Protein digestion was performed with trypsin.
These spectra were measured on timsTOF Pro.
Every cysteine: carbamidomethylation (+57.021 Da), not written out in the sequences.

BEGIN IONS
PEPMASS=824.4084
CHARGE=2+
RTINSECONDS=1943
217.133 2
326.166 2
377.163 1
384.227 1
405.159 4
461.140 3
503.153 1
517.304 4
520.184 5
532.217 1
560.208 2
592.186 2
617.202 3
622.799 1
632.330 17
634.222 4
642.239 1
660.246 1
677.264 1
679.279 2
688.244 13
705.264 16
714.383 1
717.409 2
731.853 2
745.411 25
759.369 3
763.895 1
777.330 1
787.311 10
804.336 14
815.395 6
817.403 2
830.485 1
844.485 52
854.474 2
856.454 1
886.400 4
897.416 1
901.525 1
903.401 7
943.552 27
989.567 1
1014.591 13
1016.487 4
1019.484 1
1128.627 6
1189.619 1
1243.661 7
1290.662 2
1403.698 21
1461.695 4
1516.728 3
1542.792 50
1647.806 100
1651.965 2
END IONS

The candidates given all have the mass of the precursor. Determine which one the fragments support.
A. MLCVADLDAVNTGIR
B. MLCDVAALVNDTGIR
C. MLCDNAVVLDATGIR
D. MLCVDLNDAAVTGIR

C fits best. Totals of matched b and y ions: 3 for A, 5 for B, 16 for C and 3 for D.

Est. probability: 0.99
Peak annotations: y(5) 517.30, y(6) 632.33, y(7) 745.41, y(8) 844.49, y(9) 943.55, y(10) 1014.59, y(11) 1128.63, y(12) 1243.66, y(13) 1403.70, b(3) 405.16, b(4) 520.18, b(5) 634.22, b(6) 705.26, b(7) 804.34, b(8) 903.40, b(9) 1016.49, b(5)-NH3 617.20, b(6)-NH3 688.24, b(7)-NH3 787.31, a(2) 217.13, a(3) 377.16, parent-H2O(2+) 815.40, parent 1647.81, internal CDNA 461.14